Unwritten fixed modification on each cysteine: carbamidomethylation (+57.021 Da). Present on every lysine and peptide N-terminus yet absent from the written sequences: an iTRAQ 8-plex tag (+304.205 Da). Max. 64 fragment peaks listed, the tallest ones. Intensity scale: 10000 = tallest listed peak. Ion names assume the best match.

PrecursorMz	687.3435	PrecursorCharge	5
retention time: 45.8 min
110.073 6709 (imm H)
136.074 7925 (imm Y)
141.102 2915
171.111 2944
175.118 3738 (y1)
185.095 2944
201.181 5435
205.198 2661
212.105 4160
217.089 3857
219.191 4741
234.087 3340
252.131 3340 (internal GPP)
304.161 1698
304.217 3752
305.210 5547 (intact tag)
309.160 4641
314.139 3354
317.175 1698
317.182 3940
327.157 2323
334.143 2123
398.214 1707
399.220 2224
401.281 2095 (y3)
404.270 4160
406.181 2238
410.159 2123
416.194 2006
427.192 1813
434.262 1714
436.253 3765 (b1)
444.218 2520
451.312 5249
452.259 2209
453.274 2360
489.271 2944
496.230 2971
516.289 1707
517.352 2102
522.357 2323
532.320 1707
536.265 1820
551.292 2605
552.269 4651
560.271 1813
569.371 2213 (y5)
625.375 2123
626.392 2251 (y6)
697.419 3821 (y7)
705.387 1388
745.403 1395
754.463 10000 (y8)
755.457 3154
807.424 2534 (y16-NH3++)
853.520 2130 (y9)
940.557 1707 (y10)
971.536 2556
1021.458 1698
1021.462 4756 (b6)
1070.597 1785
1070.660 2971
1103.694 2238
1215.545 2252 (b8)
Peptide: MDHFEGPPPNYVNTYPTDLSVGAGPAILR (prob. 90%)
Mods: only the fixed ones
Elemental formula: C148[13C]7H234N39[15N]O46S
Mass error: -9.2 ppm
Bonds covered: 11 of 28
Observed mass: 3431.681 Da
Stretches of unproven order: D2-G6, P9-L19, P25-A26

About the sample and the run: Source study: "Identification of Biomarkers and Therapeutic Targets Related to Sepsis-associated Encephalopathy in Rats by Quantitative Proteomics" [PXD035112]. The sample analysed here came from Rattus norvegicus. Recorded for this sample: strain: Sprague-Dawley; material: whole brain tissue; time: 24 h after surgery; mixed groups: cecal ligation and puncture sepsis and sham surgery. For digestion, trypsin was used. Mass spectrometer: TripleTOF 5600.